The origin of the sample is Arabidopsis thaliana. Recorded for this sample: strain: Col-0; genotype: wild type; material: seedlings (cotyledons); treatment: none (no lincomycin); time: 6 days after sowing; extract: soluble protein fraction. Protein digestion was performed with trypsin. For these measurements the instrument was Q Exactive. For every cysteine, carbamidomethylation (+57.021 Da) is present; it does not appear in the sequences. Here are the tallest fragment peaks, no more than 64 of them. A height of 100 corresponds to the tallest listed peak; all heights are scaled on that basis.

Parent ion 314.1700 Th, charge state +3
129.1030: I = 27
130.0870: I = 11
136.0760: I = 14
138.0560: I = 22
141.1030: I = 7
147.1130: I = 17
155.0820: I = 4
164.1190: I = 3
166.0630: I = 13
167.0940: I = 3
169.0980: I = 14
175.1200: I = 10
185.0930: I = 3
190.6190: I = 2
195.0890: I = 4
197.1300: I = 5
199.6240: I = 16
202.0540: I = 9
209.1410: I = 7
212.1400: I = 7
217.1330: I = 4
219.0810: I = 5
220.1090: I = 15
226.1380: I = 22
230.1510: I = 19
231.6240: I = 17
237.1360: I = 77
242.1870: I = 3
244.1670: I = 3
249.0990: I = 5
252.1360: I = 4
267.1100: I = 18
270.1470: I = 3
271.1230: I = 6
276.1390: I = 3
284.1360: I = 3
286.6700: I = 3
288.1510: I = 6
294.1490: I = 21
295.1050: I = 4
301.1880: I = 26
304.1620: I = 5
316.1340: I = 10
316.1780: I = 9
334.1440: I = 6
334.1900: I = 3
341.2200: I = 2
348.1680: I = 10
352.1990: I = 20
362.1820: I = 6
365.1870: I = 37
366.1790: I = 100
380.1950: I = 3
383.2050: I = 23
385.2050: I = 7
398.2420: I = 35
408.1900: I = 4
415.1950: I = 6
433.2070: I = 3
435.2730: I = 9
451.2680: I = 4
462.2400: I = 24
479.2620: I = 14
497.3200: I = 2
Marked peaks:
* 129.1030 = y_1-H2O
* 130.0870 = y_1-NH3
* 141.1030 = internal PA-CO
* 147.1130 = y_1
* 169.0980 = internal PA
* 199.6240 = y_4-CH4SO²⁺
* 209.1410 = a_2
* 219.0810 = internal AM(ox)
* 230.1510 = y_2-CH4SO
* 231.6240 = y_4²⁺
* 237.1360 = b_2
* 249.0990 = internal HE-H2O
* 267.1100 = internal HE
* 276.1390 = y_2-H2O
* 294.1490 = y_2
* 301.1880 = y_3-CH4SO
* 316.1340 = internal PAM(ox)
* 348.1680 = b_3-H2O
* 362.1820 = internal HEI-H2O
* 365.1870 = y_3
* 366.1790 = b_3
* 380.1950 = internal HEI
* 398.2420 = y_4-CH4SO
* 451.2680 = a_4
* 462.2400 = y_4
* 479.2620 = b_4
First choice: VHEIPAM(ox)K (prob. 99%)
Modified residues: oxidation on M7 | Calculated mass: 939.4848 Da | Precursor mass error: +3.6 ppm | Intensity explained: 66% | Order taken from the database: V1-H2